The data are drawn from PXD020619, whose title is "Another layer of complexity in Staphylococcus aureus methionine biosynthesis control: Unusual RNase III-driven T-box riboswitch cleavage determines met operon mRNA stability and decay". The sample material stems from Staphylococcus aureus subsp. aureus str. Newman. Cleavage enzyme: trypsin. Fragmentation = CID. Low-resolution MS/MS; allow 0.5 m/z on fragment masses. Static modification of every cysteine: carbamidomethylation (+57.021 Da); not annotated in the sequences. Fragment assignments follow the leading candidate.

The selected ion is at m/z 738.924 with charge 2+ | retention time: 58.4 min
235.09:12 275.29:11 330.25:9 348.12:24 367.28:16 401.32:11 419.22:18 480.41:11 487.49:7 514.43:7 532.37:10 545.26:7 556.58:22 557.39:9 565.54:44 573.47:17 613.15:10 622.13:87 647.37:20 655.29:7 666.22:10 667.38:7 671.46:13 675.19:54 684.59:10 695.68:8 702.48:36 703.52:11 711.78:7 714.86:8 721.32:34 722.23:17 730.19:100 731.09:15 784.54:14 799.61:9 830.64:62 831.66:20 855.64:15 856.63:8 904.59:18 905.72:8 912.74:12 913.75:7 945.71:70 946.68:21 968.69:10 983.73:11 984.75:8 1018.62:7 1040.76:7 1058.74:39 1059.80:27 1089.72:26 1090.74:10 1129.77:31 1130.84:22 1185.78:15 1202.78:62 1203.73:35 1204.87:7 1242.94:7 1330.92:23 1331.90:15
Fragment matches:
275.29,y2
573.47,y5
702.48,y6
830.64,y7
945.71,y8
1058.74,y9
1129.77,y10
565.54,y10^2
1242.94,y11
622.13,y11^2
695.68,y12^2
235.09,b2
419.22,b4
532.37,b5
647.37,b6
904.59,b8
1018.62,b9
1089.72,b10
1202.78,b11
1330.92,b12
666.22,b12^2
1040.76,y9-18
613.15,y11-18^2
330.25,b3-18
401.32,b4-18
514.43,b5-18
1185.78,b11-17
730.19,prec-18^2
703.52,y6 M+1
831.66,y7 M+1
905.72,b8 M+1
946.68,y8 M+1
1059.80,y9 M+1
1090.74,b10 M+1
1130.84,y10 M+1
1203.73,b11 M+1
1331.90,b12 M+1
Putative peptide: SFLALDKENAIKK (confidence 99%)
PTMs: none
Formula: C67H113N17O20
Protein match: Glutamyl-tRNA(Gln) amidotransferase subunit A (gatA, A6QIC8)
Species: Staphylococcus aureus